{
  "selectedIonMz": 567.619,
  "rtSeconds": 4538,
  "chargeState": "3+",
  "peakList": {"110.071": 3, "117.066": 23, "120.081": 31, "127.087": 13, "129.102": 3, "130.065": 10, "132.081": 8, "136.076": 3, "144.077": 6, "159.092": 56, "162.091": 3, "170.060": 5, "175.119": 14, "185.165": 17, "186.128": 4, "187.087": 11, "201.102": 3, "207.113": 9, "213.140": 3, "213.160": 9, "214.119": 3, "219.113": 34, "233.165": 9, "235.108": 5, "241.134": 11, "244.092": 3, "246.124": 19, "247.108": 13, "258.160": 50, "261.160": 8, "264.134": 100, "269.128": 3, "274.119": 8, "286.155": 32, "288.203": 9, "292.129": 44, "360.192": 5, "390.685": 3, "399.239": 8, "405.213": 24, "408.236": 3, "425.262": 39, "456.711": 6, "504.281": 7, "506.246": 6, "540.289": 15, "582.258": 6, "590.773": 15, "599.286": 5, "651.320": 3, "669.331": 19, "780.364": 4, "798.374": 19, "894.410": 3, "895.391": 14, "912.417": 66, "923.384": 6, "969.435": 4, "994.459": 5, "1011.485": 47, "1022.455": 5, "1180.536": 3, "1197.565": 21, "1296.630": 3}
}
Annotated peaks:
y1	175.119
y2	288.203
y3	425.262
y4	540.289
y5	669.331
y6	798.374
y7	912.417
y7(2+)	456.711
y8	1011.485
y8(2+)	506.246
y9	1197.565
y9(2+)	599.286
y10	1296.630
b2	292.129
b3	405.213
b4	504.281
y3-NH3	408.236
y5-H2O	651.320
y6-H2O	780.364
y6-H2O(2+)	390.685
y7-H2O	894.410
y7-NH3	895.391
y8-NH3	994.459
y9-NH3	1180.536
y9-NH3(2+)	590.773
b2-H2O	274.119
a1	117.066
a2	264.134
int LV-CO	185.165
int LV	213.160
int VN	214.119
int FL-CO	233.165
int NE	244.092
int VW-CO	258.160
int FL	261.160
int VW	286.155
int LVW	399.239
H immonium	110.071
F immonium	120.081
W immonium	159.092
Best match: [Carbamyl]-TFLVWVNEEDHLR
Confidence: firm
PTMs: carbamylation on the N-terminus | Calculated mass: 1699.8318 Da | Precursor neutral mass: 1699.835 Da | Order not fixed by the main ion series: T1-F2

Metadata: Sample source (organism): Homo sapiens. Experimental condition: clinical group: histologically normal; time: adult; material: heart; extract: SDS-PAGE gel protein fractionation; method: gel fractionation, LTQ Orbitrap Elite; fraction: 14. Protein cleavage by trypsin. MS/MS fragmentation: HCD.